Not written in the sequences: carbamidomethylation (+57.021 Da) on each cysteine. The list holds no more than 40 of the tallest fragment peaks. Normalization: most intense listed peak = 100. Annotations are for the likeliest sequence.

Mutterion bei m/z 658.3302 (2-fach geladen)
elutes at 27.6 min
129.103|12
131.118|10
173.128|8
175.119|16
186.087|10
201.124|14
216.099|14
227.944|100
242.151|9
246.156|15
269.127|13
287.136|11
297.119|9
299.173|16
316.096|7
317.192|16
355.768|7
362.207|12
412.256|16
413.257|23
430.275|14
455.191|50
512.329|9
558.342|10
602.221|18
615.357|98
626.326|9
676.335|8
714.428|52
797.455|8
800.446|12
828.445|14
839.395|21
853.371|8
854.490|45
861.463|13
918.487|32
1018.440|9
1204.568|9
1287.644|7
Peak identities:
175.12 y1 +R
246.16 y2 +A
317.19 y3 +A
430.28 y4 +L
558.34 y5 +Q
615.36 y6 +G
714.43 y7 +V
861.46 y8 +M[Oxidation]
918.49 y9 +G
455.19 b5
602.22 b6 +M[Oxidation]
413.26 y4-NH3
854.49 y9-CH4SO
626.33 parent-CH4SO++
186.09 int QG
216.10 int SQ
242.15 int QL
269.13 int ASQ-H2O
287.14 int ASQ
299.17 int GQL
Peptide call: [Gln->pyro-Glu]-QASQGM[Oxidation]VGQLAAR, probability 0.90
Mods: cyclisation to pyroglutamate on the N-terminus and oxidation on M6 | Monoisotopic mass: 1314.6350 Da | Mass error: +8.2 ppm | Cleavages seen: 9 of 12 | Residues the ladder does not order: Q1-Q4

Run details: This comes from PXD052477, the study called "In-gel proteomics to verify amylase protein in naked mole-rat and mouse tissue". Species listed for the study: Mus musculus and Heterocephalus glaber. The sample: extract: in-gel tryptic digest. The peptides result from digestion with trypsin. The spectra come from Orbitrap Exploris 480, and fragmentation was by HCD.